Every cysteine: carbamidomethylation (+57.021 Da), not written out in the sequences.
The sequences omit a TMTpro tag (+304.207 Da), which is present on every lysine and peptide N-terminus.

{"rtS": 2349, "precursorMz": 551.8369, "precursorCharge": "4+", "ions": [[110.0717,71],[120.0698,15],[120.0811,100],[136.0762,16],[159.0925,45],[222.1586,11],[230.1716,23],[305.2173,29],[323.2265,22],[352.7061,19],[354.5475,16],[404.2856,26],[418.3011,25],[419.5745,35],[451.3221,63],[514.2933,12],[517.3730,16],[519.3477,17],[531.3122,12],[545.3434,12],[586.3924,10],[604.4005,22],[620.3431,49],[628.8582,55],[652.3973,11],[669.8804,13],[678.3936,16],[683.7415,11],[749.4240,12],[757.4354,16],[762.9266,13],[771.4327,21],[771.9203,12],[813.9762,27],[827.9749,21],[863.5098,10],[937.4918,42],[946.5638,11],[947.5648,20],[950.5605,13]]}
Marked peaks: 451.3221 (y1); 352.7061 (b3²⁺); 628.8582 (b8²⁺); 419.5745 (b8³⁺); 678.3936 (b9²⁺); 771.4327 (b10²⁺); 827.9749 (b11²⁺); 863.5098 (y12-H2O²⁺); 757.4354 (b4-H2O); 620.3431 (b8-NH3²⁺); 669.8804 (b9-NH3²⁺); 762.9266 (b10-NH3²⁺); 159.0925 (imm(W)); 305.2173 (intact tag)
Peptide matches: {"RQDALRPDVWLVK": 0.99}
Modifications: only the fixed ones
Elemental formula: C88[13C]14H168N24[15N]4O25
Monoisotopic mass: 2203.3087 Da
Mass error: +4.5 ppm
Explained intensity: 41%
Cleavages seen: 6 of 12
Order taken from the database: R1-D3, A4-D8

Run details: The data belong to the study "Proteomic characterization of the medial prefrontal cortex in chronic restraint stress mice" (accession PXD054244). Organism(s): Mus musculus. Recorded for this sample: material: medial prefrontal cortex. Digestion enzyme: trypsin. The instrument used was Orbitrap Fusion Lumos.